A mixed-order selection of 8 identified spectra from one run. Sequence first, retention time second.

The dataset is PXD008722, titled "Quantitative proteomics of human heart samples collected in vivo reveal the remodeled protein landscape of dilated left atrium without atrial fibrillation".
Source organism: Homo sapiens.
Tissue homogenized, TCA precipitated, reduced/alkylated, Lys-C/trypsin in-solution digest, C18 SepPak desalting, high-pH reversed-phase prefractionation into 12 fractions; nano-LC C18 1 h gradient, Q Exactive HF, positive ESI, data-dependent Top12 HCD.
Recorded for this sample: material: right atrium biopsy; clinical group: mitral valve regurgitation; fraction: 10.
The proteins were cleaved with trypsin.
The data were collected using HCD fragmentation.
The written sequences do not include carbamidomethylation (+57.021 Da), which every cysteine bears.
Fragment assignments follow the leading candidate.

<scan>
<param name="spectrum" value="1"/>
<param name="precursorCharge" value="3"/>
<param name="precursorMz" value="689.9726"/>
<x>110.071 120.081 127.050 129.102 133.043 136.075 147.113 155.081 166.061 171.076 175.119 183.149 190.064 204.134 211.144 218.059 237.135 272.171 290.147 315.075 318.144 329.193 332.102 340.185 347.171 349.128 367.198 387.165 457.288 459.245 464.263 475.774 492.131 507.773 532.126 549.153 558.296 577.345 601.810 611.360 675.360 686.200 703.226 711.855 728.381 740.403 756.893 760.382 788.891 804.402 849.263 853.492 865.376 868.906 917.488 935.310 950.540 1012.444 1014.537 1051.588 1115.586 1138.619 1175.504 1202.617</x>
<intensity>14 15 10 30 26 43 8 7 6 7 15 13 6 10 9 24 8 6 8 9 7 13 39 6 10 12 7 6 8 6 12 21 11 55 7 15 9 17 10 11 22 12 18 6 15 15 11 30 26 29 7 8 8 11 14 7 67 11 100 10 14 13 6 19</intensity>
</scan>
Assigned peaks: 133.04 = a1, 136.08 = imm. Y, 155.08 = int(GP), 175.12 = y1, 183.15 = int(PL-CO), 190.06 = a2, 211.14 = int(PL), 218.06 = b2, 272.17 = y2, 315.08 = b3-NH3, 318.14 = int(PGY), 329.19 = y3, 332.10 = b3, 340.19 = int(PLE), 347.17 = int(AM(+15.99)K), 457.29 = y4, 459.25 = y8++, 475.77 = y9-CH4SO++, 492.13 = b4, 507.77 = y9++, 532.13 = b5-NH3, 549.15 = b5, 558.30 = y10++, 601.81 = y11++, 611.36 = y6-CH4SO, 675.36 = y6, 686.20 = b7-NH3, 703.23 = b7, 711.86 = y13++, 728.38 = y14-CH4SO++, 740.40 = y7-CH4SO, 756.89 = y15-CH4SO++, 760.38 = y14++, 788.89 = y15++, 804.40 = y7, 849.26 = b8-NH3, 853.49 = y8-CH4SO, 868.91 = y16++, 917.49 = y8, 935.31 = b9-H2O, 950.54 = y9-CH4SO, 1014.54 = y9, 1051.59 = y10-CH4SO, 1115.59 = y10, 1138.62 = y11-CH4SO, 1202.62 = y11
Sequence: CGNCGPGYSTPLEAM(+15.99)KGPR (confidence 99%)
Recorded at 22.8 min

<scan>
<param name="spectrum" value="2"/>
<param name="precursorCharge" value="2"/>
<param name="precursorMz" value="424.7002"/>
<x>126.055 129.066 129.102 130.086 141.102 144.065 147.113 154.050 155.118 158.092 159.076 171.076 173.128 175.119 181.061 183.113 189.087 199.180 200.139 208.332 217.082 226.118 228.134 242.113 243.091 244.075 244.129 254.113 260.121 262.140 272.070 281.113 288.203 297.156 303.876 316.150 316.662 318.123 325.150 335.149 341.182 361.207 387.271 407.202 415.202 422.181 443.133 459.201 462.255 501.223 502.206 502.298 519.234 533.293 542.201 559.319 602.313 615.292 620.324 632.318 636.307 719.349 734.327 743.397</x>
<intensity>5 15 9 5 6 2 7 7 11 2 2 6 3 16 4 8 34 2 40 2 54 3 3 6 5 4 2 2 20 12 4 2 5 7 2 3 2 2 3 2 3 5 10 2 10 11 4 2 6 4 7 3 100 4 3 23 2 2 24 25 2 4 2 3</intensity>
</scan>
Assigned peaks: 158.09 = y1-NH3, 175.12 = y1, 189.09 = a2, 217.08 = b2, 260.12 = y4++, 316.66 = y5++, 318.12 = y2-NH3, 335.15 = y2, 422.18 = y3, 501.22 = y4-H2O, 502.21 = y4-NH3, 519.23 = y4, 615.29 = y5-NH3, 632.32 = y5
Sequence: SELPSCR (confidence 99%)
Recorded at 11.3 min

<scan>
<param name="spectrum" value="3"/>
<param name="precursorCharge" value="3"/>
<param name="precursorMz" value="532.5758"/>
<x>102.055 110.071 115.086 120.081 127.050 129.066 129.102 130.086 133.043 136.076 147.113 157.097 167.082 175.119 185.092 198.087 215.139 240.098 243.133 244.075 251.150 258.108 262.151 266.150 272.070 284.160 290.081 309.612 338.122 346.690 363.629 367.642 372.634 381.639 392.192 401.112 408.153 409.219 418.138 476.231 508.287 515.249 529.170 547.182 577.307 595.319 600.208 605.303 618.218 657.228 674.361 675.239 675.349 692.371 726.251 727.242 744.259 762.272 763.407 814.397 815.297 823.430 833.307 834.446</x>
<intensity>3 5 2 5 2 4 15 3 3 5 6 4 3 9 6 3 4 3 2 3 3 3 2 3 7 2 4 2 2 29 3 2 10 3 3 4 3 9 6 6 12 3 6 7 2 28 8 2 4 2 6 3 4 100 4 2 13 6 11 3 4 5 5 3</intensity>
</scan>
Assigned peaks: 102.06 = a1, 120.08 = imm. F, 129.07 = int(AG), 133.04 = imm. C(cam), 157.10 = int(PS-CO), 167.08 = int(PS-H2O), 175.12 = y1, 185.09 = int(PS), 240.10 = int(EQ-H2O), 258.11 = int(EQ), 262.15 = y2, 266.15 = int(PSV-H2O), 272.07 = b2-H2O, 284.16 = int(PSV), 290.08 = b2, 346.69 = y6++, 392.19 = y3-NH3, 401.11 = b3-H2O, 409.22 = y3, 418.14 = int(CEQ), 508.29 = y4, 529.17 = b4-H2O, 547.18 = b4, 577.31 = y5-H2O, 595.32 = y5, 600.21 = b5-H2O, 618.22 = b5, 657.23 = b6-H2O, 674.36 = y6-H2O, 675.24 = b6, 675.35 = y6-NH3, 692.37 = y6, 744.26 = b7-H2O, 762.27 = b7, 763.41 = y7, 815.30 = b8-H2O, 833.31 = b8, 834.45 = y8
Sequence: ECEQAGSAAPSVFSR (confidence 99%)
Recorded at 28.0 min

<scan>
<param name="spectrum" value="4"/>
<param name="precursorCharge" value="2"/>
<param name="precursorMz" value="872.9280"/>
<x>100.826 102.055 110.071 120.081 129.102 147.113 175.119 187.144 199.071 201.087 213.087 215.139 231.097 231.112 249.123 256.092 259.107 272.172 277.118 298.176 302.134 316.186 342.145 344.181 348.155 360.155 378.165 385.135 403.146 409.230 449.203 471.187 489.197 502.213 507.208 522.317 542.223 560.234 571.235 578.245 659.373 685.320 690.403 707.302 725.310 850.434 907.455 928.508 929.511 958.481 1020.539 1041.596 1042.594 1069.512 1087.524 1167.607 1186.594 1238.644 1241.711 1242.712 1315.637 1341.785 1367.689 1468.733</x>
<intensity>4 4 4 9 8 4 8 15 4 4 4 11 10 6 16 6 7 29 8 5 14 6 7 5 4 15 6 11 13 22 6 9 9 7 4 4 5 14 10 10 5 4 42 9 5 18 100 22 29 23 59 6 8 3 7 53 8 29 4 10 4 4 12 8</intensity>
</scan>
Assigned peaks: 102.06 = a1, 110.07 = imm. H, 120.08 = imm. F, 175.12 = y1, 201.09 = int(EA), 213.09 = int(TE-H2O), 231.10 = int(TE), 249.12 = a2, 259.11 = b2-H2O, 272.17 = y2, 277.12 = b2, 302.13 = int(TEA), 348.16 = int(EAF), 360.16 = b3-H2O, 378.17 = b3, 409.23 = y3, 449.20 = int(FTEA), 489.20 = b4-H2O, 507.21 = b4, 522.32 = y4, 560.23 = b5-H2O, 578.25 = b5, 690.40 = y6, 707.30 = b6-H2O, 725.31 = b6, 850.43 = y7, 907.46 = y8, 1020.54 = y9, 1167.61 = y10, 1238.64 = y11, 1367.69 = y12, 1468.73 = y13
Sequence: EFTEAFLGCPAIHPR (confidence 99%)
Recorded at 45.6 min

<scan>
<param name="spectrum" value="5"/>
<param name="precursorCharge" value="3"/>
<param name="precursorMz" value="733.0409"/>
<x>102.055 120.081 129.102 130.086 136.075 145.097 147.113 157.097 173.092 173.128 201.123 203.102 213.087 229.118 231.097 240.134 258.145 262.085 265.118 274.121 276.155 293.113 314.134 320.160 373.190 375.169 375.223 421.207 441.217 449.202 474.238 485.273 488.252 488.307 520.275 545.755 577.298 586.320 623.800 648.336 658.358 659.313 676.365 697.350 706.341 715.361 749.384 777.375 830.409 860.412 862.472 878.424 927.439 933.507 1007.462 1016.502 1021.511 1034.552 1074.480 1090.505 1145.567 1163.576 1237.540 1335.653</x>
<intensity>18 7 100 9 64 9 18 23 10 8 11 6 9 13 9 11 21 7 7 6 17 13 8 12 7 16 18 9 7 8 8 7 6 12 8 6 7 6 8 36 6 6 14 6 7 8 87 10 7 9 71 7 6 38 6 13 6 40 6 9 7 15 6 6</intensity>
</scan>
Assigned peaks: 102.06 = imm. E, 129.10 = a2, 130.09 = y1-NH3, 136.08 = imm. Y, 145.10 = int(AT-CO), 147.11 = y1, 157.10 = b2, 173.09 = int(AT), 201.12 = int(VE-CO), 203.10 = int(TE-CO), 213.09 = int(TE-H2O), 229.12 = int(VE), 231.10 = int(TE), 258.15 = y2-H2O, 262.09 = int(TC), 265.12 = int(YE-CO), 274.12 = int(CL), 276.16 = y2, 293.11 = int(YE), 320.16 = b3, 373.19 = int(CLV), 375.17 = int(LTC), 375.22 = y3, 421.21 = a4, 449.20 = b4, 474.24 = int(TCLV), 488.25 = int(LTCL), 488.31 = y4, 520.28 = int(VYEK), 577.30 = b5, 623.80 = b12-H2O++, 648.34 = y5, 658.36 = b6-H2O, 659.31 = b13-H2O++, 676.37 = b6, 749.38 = y6, 862.47 = y7, 933.51 = y8, 1016.50 = b10-H2O, 1034.55 = y9
Sequence: GVYEKVGEATETALTCLVEK (confidence 99%)
Recorded at 53.8 min

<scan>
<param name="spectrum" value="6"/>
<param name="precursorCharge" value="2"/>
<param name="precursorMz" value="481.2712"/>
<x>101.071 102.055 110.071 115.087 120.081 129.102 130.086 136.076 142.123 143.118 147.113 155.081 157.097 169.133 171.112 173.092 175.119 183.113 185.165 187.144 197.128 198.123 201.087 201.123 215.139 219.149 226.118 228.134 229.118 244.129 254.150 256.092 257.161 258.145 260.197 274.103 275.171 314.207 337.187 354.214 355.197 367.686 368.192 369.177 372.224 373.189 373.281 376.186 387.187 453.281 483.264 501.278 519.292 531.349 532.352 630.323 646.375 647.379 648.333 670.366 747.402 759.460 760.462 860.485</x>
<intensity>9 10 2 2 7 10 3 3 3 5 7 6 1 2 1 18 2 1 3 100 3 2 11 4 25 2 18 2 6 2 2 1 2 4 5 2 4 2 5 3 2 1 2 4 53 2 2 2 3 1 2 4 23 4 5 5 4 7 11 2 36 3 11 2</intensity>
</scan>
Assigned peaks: 101.07 = imm. Q, 102.06 = imm. E, 120.08 = imm. F, 129.10 = y1-H2O, 130.09 = y1-NH3, 147.11 = y1, 187.14 = a2, 197.13 = b2-H2O, 198.12 = int(PQ-CO), 201.12 = int(VE-CO), 215.14 = b2, 226.12 = int(PQ), 229.12 = int(VE), 257.16 = y2-H2O, 258.15 = y2-NH3, 275.17 = y2, 314.21 = b3, 354.21 = y3-H2O, 355.20 = y3-NH3, 372.22 = y3, 373.19 = int(FPQ), 376.19 = int(VEF), 501.28 = y4-H2O, 519.29 = y4, 630.32 = y5-H2O, 648.33 = y5, 747.40 = y6, 860.49 = y7
Sequence: TLVEFPQK (confidence 99%)
Recorded at 30.5 min

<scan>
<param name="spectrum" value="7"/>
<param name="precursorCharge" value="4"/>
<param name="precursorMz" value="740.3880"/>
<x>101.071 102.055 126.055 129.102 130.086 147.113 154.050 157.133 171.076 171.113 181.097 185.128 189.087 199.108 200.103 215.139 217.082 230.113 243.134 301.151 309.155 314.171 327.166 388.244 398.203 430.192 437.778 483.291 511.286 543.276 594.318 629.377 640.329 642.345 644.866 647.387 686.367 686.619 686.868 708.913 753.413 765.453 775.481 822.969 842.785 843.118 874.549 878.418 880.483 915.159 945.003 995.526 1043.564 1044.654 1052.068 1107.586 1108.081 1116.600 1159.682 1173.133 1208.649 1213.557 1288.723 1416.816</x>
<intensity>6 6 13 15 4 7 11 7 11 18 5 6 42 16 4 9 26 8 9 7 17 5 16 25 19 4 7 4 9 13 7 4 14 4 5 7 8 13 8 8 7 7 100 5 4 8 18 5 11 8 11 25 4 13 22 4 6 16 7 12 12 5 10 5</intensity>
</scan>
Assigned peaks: 101.07 = imm. Q, 102.06 = imm. E, 129.10 = y1-H2O, 130.09 = y1-NH3, 147.11 = y1, 157.13 = int(AL-CO), 171.11 = int(GI), 181.10 = int(PT-H2O), 185.13 = int(AL), 189.09 = a2, 199.11 = int(PT), 200.10 = int(QA), 215.14 = int(LT), 217.08 = b2, 230.11 = int(TQ), 243.13 = int(LE), 301.15 = int(TQA), 309.16 = int(PTQ-H2O), 314.17 = int(ALE), 327.17 = int(PTQ), 388.24 = y6++, 398.20 = int(PTQA), 430.19 = int(KEDG), 437.78 = y7++, 511.29 = int(PTQAL), 629.38 = int(PLRYV), 640.33 = int(PTQALE), 644.87 = y11++, 686.37 = y24++++, 686.62 = y24++++ isotope, 686.87 = y24++++ 2nd isotope, 708.91 = y12++, 765.45 = y13++, 775.48 = y6, 822.97 = y14++, 874.55 = y7, 880.48 = y15++, 945.00 = y16++, 995.53 = y17++, 1043.56 = y18-NH3++, 1044.65 = y9, 1052.07 = y18++, 1107.59 = y19-H2O++, 1108.08 = y19-NH3++, 1116.60 = y19++, 1159.68 = y10, 1173.13 = y20++, 1208.65 = y21++, 1288.72 = y11, 1416.82 = y12
Sequence: SEPTQALELTEDDIKEDGIVPLRYVK (confidence 99%)
Recorded at 53.5 min

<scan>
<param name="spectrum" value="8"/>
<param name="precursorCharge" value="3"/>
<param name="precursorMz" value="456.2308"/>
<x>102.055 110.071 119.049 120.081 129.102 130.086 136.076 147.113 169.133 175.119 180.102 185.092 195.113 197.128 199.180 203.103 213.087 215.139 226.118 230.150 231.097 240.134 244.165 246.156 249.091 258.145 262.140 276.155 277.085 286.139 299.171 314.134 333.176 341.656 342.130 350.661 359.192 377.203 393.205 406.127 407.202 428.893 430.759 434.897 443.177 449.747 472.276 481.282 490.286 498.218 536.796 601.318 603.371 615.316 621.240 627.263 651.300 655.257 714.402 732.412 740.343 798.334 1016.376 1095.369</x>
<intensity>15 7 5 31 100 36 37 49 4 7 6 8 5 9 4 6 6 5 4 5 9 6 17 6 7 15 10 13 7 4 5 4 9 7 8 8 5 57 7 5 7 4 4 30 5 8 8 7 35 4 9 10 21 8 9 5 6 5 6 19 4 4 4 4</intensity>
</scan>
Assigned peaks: 102.06 = imm. E, 129.10 = y1-H2O, 130.09 = y1-NH3, 147.11 = y1, 180.10 = y3-H2O++, 197.13 = int(IT-H2O), 203.10 = int(ET-CO), 213.09 = b2-CH4SO, 215.14 = int(IT), 230.15 = int(TK), 231.10 = int(ET), 249.09 = a2, 258.15 = y2-H2O, 276.16 = y2, 277.09 = b2, 342.13 = b3-CH4SO, 359.19 = y3-H2O, 377.20 = y3, 406.13 = b3, 430.76 = y7++, 434.90 = prec-CH4SO+++, 443.18 = b4-CH4SO, 472.28 = y4-H2O, 481.28 = y8++, 490.29 = y4, 536.80 = y9-H2O++, 601.32 = y10-H2O++, 603.37 = y5, 714.40 = y6-H2O, 732.41 = y6
Sequence: M(+15.99)EETKELITEK (confidence 99%)
Recorded at 14.8 min